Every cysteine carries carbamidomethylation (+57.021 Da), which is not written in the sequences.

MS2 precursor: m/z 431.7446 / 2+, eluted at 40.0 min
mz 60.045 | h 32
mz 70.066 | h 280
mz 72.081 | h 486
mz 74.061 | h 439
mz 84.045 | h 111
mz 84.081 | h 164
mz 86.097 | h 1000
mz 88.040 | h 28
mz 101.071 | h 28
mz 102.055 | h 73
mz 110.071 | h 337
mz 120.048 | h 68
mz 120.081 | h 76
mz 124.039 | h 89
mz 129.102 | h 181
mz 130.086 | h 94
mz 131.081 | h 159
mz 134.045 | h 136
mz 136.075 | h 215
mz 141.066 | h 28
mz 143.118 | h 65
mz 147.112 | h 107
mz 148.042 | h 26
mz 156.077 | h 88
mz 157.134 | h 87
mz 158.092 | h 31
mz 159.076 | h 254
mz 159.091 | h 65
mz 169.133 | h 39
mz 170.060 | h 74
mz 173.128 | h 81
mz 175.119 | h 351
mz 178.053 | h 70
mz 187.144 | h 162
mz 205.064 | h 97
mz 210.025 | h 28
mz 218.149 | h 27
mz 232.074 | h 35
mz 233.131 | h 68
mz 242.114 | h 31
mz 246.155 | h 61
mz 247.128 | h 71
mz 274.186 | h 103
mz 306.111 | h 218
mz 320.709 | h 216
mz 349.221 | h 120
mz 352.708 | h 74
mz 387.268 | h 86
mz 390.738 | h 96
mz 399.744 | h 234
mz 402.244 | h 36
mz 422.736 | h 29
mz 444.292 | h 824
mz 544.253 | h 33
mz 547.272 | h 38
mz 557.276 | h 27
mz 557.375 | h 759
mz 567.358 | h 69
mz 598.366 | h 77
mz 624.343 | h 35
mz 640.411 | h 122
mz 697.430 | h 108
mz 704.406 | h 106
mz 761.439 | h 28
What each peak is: 175.119 (y1 +R), 274.186 (y2 +V), 387.268 (y3 +L), 444.292 (y4 +G), 557.375 (y5 +L), 704.406 (y6 +M(+15.99)), 352.708 (y6(2+)), 761.439 (y7 +G), 159.076 (b2 +TG), 306.111 (b3 +M(+15.99)), 158.092 (y1-17), 640.411 (y6-64), 320.709 (y6-64(2+)), 697.430 (y7-64), 141.066 (b2-18), 242.114 (b3-64), 74.061 (a1), 131.081 (a2), 399.744 (prec-64(2+)), 422.736 (prec-18(2+)), 205.064 (internal GM(+15.99)), 72.081 (immonium V), 86.097 (immonium L/I)
Peptide matches: {"TGM(+15.99)LGLVR": "99%"}
PTMs: oxidation on M3 | Chemical formula: C36H67N11O11S | Theoretical neutral mass: 861.4742 Da | Cleavages seen: 7 of 7 | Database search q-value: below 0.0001 | Taxon: Amycolatopsis mediterranei | Measured neutral mass: 861.475 Da

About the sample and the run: Sample from Amycolatopsis mediterranei S699. Conditions of this sample: material: cells. Proteins were cut into peptides with trypsin. Which instrument? Q Exactive.